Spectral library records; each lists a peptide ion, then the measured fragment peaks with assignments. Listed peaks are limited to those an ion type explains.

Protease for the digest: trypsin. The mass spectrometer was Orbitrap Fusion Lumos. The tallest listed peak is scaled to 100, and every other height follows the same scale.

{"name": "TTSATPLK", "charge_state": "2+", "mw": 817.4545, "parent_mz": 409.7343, "mz": [129.102,130.086,147.113,159.076,175.106,183.149,185.092,203.102,211.143,260.197,262.139,357.249,458.296,529.337,616.366,717.412], "rel": [44.1,100.0,78.7,8.1,49.6,16.7,10.4,17.8,15.4,11.2,59.2,93.4,15.1,11.7,64.6,9.5], "label": ["y1-H2O","y1-NH3","y1","SA internal","a2","PL-CO internal","b2-H2O","b2","PL internal","y2","a3","y3","y4","y5","y6","y7"]}
Certainty: 99%

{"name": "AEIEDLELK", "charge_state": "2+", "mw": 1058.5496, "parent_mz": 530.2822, "mz": [102.055,129.102,147.112,173.092,201.087,260.196,371.228,389.239,487.202,502.323,617.349,728.381,746.391,859.475,970.510], "rel": [15.2,9.1,11.7,75.0,61.8,23.6,8.8,10.8,16.2,19.1,37.9,14.2,80.3,100.0,7.2], "label": ["immonium E","y1-H2O","y1","a2","b2","y2","y3-H2O","y3","EIED internal","y4","y5","y6-H2O","y6","y7","y8-H2O"]}
Certainty: 99%